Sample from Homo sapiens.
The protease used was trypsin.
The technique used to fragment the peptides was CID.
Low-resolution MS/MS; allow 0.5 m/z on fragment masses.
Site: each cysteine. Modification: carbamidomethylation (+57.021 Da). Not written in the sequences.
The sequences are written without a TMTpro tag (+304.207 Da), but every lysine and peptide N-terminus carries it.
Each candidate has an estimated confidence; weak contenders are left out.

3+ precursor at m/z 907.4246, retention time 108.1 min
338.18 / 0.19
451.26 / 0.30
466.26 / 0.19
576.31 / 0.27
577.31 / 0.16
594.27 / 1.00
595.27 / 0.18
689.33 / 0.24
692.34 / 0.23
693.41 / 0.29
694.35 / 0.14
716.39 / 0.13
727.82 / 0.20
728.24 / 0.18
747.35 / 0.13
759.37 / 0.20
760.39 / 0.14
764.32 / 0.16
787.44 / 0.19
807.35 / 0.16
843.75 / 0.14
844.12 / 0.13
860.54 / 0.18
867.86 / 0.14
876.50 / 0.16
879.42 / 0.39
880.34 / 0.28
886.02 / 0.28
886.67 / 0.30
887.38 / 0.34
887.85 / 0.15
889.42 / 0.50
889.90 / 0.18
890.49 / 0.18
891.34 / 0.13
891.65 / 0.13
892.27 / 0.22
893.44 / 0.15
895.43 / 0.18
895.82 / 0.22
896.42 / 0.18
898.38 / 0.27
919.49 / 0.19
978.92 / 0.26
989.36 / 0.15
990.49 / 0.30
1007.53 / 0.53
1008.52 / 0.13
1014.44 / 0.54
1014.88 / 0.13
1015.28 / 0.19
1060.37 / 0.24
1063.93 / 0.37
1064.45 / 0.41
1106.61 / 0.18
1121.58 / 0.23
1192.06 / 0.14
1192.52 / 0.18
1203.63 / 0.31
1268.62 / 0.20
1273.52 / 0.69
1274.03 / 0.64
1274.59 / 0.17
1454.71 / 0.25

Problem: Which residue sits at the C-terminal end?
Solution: The residue is arginine (R).

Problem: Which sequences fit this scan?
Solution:
1) DGVLTEAMM(ox)DACVQDAVQQYR, 0.85
2) DGVLTEAM(ox)MDACVQDAVQQYR, 0.15
Same sequence; the site is what is uncertain.

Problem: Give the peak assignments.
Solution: y2 at 338.18, y3 at 466.26, y4 at 594.27, y5 at 693.41, y6 at 764.32, y7 at 879.42, y8 at 1007.53, y9 at 1106.61, b3 at 576.31, b4 at 689.33, b6 at 919.49, b7 at 990.49, b8 at 1121.58, b9 at 1268.62, b10++ at 692.34, b11 at 1454.71, b11++ at 727.82, b15++ at 978.92, b16++ at 1014.44, b17++ at 1064.45, b19++ at 1192.52, b20++ at 1273.52, y6-NH3 at 747.35, y4 isotope at 595.27, y5 isotope at 694.35, y7 isotope at 880.34, y8 isotope at 1008.52